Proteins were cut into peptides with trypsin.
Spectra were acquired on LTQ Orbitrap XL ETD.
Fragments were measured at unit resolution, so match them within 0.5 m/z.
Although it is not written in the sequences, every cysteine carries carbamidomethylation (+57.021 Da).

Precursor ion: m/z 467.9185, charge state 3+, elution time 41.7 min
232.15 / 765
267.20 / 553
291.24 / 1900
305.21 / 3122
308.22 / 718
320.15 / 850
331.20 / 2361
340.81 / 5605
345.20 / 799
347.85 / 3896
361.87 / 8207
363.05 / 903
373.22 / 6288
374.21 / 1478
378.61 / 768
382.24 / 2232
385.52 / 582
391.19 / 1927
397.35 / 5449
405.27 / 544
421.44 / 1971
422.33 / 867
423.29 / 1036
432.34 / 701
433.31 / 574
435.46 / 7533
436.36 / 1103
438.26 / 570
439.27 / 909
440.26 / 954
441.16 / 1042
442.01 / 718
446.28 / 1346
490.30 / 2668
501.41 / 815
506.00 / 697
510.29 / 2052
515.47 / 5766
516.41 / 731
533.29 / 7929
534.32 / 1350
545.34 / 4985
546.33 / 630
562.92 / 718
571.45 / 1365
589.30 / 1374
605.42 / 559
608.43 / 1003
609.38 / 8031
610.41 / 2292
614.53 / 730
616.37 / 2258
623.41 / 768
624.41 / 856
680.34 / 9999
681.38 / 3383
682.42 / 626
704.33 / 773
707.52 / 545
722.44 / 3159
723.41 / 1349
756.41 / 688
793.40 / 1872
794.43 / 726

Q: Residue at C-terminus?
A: Residue: arginine (R).

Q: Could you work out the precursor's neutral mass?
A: 1400.734 Da, which is the difference m/z − 1.00728 multiplied by 3.

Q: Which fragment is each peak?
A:
- y(3), 373.22
- y(4), 533.29
- y(4)^2, 267.20
- y(5), 680.34
- y(5)^2, 340.81
- y(6), 793.40
- y(6)^2, 397.35
- b(5), 439.27
- b(6), 510.29
- b(7), 609.38
- b(7)^2, 305.21
- b(8), 722.44
- b(8)^2, 361.87
- b(9)^2, 435.46
- b(10)^2, 515.47
- b(12)^2, 614.53
- y(3) iso1, 374.21
- y(4) iso1, 534.32
- b(7) iso1, 610.41
- y(5) iso1, 681.38
- b(8) iso1, 723.41
- y(6) iso1, 794.43

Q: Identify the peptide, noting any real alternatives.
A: GRGPAAVIFCPTR - 0.99

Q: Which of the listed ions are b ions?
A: b5, b6, b7, b8, b9, b10 and b12.